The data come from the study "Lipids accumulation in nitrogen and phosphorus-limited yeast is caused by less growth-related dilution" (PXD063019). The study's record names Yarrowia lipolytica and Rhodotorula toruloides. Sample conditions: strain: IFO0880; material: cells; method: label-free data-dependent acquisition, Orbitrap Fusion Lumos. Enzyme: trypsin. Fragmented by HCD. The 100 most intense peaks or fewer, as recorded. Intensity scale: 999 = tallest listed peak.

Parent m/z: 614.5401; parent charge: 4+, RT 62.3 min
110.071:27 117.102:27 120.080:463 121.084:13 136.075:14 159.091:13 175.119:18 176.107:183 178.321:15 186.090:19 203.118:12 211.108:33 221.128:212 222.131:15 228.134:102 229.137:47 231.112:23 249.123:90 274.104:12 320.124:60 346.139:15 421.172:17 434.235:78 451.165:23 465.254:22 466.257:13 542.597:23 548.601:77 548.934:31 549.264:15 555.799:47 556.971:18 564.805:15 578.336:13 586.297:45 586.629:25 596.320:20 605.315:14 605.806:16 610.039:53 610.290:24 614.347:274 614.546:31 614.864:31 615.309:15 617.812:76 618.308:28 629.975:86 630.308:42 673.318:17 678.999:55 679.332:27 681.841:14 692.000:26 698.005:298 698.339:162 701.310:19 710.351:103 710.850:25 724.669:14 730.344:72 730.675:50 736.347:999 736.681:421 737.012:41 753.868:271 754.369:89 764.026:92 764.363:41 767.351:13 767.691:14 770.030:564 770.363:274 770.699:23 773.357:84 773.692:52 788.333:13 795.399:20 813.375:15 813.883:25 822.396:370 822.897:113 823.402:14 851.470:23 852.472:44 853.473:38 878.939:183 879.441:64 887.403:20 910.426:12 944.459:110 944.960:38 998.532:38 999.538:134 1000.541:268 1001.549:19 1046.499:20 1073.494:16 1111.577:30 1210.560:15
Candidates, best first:
* FTDGFMLHSGQPARDFVDSATR, probability 0.99
Formula: C107H159N31O34S; Theoretical neutral mass: 2454.1386 Da; Bond coverage: 15 of 21; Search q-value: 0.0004; Measured neutral mass: 2454.131 Da
Peak annotations: 175.119 -> y(1), 434.235 -> y(4), 795.399 -> y(7), 910.426 -> y(8), 617.812 -> y(11)^2+, 681.841 -> y(12)^2+, 710.351 -> y(13)^2+, 753.868 -> y(14)^2+, 822.396 -> y(15)^2+, 548.601 -> y(15)^3+, 878.939 -> y(16)^2+, 586.297 -> y(16)^3+, 944.459 -> y(17)^2+, 629.975 -> y(17)^3+, 678.999 -> y(18)^3+, 1046.499 -> y(19)^2+, 698.005 -> y(19)^3+, 736.347 -> y(20)^3+, 770.030 -> y(21)^3+, 249.123 -> b(2), 421.172 -> b(4), 813.883 -> y(15)-NH3^2+, 231.112 -> b(2)-H2O, 346.139 -> b(3)-H2O, 221.128 -> a(2), 610.039 -> prec-H2O^4+, 610.290 -> prec-NH3^4+, 274.104 -> int. TDG, 320.124 -> int. DGF, 451.165 -> int. DGFM, 110.071 -> immonium H, 120.080 -> immonium F, 121.084 -> immonium F M+1, 222.131 -> a(2) M+1, 548.934 -> y(15)^3+ M+1, 549.264 -> y(15)^3+ M+2, 586.629 -> y(16)^3+ M+1, 618.308 -> y(11)^2+ M+1, 630.308 -> y(17)^3+ M+1, 679.332 -> y(18)^3+ M+1, 698.339 -> y(19)^3+ M+1, 710.850 -> y(13)^2+ M+1, 736.681 -> y(20)^3+ M+1, 737.012 -> y(20)^3+ M+2, 754.369 -> y(14)^2+ M+1, 770.363 -> y(21)^3+ M+1, 770.699 -> y(21)^3+ M+2, 822.897 -> y(15)^2+ M+1, 823.402 -> y(15)^2+ M+2, 879.441 -> y(16)^2+ M+1, 944.960 -> y(17)^2+ M+1